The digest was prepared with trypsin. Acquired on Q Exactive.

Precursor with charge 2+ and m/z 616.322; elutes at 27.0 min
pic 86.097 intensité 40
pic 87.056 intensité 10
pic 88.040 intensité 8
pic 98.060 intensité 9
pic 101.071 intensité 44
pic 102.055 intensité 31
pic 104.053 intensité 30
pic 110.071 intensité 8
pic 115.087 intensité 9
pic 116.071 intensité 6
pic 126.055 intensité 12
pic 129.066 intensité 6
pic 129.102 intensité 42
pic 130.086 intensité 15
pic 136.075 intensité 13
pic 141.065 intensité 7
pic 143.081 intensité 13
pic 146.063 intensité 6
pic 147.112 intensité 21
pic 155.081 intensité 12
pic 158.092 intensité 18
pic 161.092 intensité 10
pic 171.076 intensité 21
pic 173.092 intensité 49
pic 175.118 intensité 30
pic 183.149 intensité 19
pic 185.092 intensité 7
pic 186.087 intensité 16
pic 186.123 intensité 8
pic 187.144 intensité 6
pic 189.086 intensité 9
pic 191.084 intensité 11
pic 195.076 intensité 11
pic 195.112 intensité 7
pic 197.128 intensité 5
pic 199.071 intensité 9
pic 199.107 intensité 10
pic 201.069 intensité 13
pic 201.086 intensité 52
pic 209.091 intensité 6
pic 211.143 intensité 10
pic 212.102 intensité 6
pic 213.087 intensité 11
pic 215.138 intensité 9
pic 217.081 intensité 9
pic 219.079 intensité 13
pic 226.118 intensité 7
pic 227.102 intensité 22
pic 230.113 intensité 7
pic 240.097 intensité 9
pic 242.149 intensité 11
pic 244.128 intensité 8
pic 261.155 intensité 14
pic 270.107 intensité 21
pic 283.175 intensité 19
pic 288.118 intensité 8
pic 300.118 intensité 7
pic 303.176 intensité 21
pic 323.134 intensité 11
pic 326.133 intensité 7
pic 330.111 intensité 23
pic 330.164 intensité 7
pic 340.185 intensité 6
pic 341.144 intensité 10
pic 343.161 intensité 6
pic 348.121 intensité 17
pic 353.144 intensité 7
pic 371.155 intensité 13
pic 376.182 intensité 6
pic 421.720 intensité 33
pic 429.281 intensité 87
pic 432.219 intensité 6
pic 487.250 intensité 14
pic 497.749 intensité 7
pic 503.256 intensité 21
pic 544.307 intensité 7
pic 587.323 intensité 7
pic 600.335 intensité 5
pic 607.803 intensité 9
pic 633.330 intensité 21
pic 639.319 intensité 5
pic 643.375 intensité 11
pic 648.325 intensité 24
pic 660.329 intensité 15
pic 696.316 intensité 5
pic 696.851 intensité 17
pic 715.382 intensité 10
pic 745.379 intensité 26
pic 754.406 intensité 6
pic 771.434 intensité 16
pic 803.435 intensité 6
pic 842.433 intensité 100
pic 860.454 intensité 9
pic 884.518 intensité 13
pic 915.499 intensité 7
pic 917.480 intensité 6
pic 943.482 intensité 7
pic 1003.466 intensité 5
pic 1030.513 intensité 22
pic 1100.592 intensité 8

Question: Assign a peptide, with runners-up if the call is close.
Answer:
1. MSELQVDPGKK (confident, 99%)

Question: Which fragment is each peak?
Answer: y1 147.112, y4 429.281, y5 544.307, y6 643.375, y7 771.434, y8 884.518, y10 1100.592, b2 219.079, b3 348.121, y1-18 129.102, y1-17 130.086, y7-17 754.406, b2-18 201.069, b3-18 330.111, a2 191.084, p-17^2 607.803, int DPG 270.107, int PGK 283.175, int SEL 330.164, int QVD 343.161, imm. L/I 86.097, imm. D 88.040, imm. Q 101.071, imm. E 102.055, imm. M 104.053